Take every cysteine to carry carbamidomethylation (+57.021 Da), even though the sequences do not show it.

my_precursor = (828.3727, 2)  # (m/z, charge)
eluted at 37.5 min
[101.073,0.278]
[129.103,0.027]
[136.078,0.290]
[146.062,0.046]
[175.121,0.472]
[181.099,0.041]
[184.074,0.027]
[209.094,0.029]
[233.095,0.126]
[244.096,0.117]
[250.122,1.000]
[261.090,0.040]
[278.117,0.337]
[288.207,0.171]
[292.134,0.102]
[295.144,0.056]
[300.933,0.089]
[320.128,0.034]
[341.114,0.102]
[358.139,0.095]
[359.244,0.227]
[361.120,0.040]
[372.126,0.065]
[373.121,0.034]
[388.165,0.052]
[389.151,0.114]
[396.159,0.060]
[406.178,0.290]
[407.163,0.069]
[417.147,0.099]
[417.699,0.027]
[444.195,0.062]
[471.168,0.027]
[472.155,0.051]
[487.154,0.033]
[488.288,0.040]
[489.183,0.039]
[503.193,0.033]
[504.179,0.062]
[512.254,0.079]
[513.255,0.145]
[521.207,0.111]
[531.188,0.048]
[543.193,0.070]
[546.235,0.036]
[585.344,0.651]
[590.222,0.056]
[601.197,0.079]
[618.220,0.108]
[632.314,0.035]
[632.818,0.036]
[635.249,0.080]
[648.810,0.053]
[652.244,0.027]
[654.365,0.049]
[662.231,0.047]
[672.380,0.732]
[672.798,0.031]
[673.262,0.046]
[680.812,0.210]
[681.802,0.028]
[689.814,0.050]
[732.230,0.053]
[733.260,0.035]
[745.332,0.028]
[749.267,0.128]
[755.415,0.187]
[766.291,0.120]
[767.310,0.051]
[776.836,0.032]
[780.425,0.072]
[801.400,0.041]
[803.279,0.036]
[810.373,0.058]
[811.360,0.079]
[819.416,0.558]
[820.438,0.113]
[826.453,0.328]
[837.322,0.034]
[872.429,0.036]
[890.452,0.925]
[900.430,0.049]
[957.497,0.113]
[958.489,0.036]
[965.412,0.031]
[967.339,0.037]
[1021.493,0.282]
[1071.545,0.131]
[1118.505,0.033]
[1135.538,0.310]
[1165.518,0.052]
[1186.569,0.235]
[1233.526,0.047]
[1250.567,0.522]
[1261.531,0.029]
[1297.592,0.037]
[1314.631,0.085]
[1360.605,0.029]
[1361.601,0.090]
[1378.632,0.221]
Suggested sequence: NYQDNMAM[+15.9949]SPEAIR [0.99]
Mods: oxidation on M8
Theoretical neutral mass: 1654.7079 Da
Precursor mass error: +13.8 ppm
Backbone bonds with an ion: 12 of 13
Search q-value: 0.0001
Source protein: Putative host cell surface-exposed lipoprotein Ltp-like HTH region domain-containing protein (CKN69_11870, A0A7Z8G3E2)
Species: Carnobacterium divergens
Residues the ladder does not order: N1-Y2
Ion assignments:
mz,ion
175.121,y1
288.207,y2
359.244,y3
488.288,y4
585.344,y5
672.380,y6
819.416,y7
890.452,y8
1021.493,y9
1135.538,y10
1250.567,y11
1378.632,y12
689.814,y12++
278.117,b2
406.178,b3
521.207,b4
635.249,b5
766.291,b6
837.322,b7
654.365,y6-H2O
755.415,y7-CH4SO
801.400,y7-H2O
826.453,y8-CH4SO
957.497,y9-CH4SO
1071.545,y10-CH4SO
1118.505,y10-NH3
1186.569,y11-CH4SO
1233.526,y11-NH3
1314.631,y12-CH4SO
1360.605,y12-H2O
1361.601,y12-NH3
680.812,y12-H2O++
261.090,b2-NH3
388.165,b3-H2O
389.151,b3-NH3
503.193,b4-H2O
504.179,b4-NH3
618.220,b5-NH3
749.267,b6-NH3
967.339,b8-NH3
250.122,a2
244.096,int QD
292.134,int YQ
358.139,int QDN
361.120,int DNM
407.163,int YQD
489.183,int QDNM
101.073,imm. Q
136.078,imm. Y

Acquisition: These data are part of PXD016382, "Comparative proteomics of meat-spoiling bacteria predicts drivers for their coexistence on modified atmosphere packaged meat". Experimental condition: material: bacterial cells; medium: meat simulation medium; time: exponential growth phase. Cleavage enzyme: trypsin. Instrument and fragmentation method: Q Exactive HF-X, HCD.